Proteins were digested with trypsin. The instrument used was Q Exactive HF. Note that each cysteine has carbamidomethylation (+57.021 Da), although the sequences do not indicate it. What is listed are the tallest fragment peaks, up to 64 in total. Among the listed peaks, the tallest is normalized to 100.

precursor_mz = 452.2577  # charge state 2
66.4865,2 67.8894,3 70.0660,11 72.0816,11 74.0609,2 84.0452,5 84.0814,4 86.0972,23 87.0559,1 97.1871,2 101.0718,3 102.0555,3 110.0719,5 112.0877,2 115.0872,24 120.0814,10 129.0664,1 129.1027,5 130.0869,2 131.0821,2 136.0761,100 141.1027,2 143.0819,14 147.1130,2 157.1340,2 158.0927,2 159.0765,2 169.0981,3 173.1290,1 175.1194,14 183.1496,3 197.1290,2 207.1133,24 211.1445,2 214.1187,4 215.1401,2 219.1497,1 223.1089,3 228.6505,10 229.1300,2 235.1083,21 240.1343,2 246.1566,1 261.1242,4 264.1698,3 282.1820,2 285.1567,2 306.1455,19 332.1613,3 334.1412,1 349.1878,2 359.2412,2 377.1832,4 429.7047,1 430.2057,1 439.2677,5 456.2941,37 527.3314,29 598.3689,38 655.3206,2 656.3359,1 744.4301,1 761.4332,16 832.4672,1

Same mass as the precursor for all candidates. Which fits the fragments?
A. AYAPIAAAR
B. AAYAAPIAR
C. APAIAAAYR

(B)
Tally of matched b and y ions: 6 for A, 13 for B and 4 for C.

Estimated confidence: 0.99
Ion assignments: 70.0660 is imm P | 86.0972 is imm L/I | 112.0877 is imm R-NH3 | 115.0872 is a2 | 136.0761 is imm Y | 141.1027 is int AP-CO | 143.0819 is b2 | 158.0927 is y1-NH3 | 169.0981 is int AP | 175.1194 is y1 | 183.1496 is int PI-CO | 207.1133 is int AY-CO | 211.1445 is int PI | 228.6505 is y4^2 | 229.1300 is y2-NH3 | 235.1083 is int AY | 240.1343 is int AAP | 246.1566 is y2 | 264.1698 is y5^2 | 282.1820 is int API | 306.1455 is b3 | 349.1878 is a4 | 359.2412 is y3 | 377.1832 is b4 | 430.2057 is b5-H2O | 439.2677 is y4-NH3 | 456.2941 is y4 | 527.3314 is y5 | 598.3689 is y6 | 761.4332 is y7 | 832.4672 is y8